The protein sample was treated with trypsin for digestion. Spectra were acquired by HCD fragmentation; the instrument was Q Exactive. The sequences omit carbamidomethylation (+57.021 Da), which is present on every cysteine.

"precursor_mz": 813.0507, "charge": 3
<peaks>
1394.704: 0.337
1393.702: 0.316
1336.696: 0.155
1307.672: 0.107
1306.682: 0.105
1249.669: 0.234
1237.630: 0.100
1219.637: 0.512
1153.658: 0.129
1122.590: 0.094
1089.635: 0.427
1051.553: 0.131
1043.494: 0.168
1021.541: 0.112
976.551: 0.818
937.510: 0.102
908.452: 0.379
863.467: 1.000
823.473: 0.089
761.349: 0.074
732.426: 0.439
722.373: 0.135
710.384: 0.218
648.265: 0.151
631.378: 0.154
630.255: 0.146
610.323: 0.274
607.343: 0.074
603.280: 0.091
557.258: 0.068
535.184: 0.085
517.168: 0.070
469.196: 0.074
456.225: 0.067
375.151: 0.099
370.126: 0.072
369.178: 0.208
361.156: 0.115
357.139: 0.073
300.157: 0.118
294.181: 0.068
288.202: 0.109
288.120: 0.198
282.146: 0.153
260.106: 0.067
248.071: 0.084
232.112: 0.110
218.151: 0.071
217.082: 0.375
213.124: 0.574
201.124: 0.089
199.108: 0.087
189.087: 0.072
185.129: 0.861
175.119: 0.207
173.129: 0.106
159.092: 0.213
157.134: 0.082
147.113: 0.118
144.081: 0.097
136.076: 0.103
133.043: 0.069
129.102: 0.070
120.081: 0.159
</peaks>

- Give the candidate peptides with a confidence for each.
  CVTLEPDNAEAWNNLSTAYIR
Certainty: 99%

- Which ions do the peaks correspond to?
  {"175.119": "y1", "288.202": "y2", "710.384": "y6", "823.473": "y7", "937.510": "y8", "1051.553": "y9", "1237.630": "y10", "260.106": "b2", "361.156": "b3", "603.280": "b5", "1219.637": "y10-H2O", "610.323": "y10-H2O(2+)", "456.225": "b4-H2O", "133.043": "a1", "232.112": "a2", "136.076": "Imm-Y", "159.092": "Imm-W"}
Further peaks fit a co-eluting peptide: TDASCLIMTTEILR [z=2] - b2 217.082, b3 288.120, b4 375.151, b5 535.184, y5 631.378, b6 648.265, y6 732.426, b7 761.349, y7 863.467, y8 976.551, y9 1089.635, y10 1249.669, y11 1336.696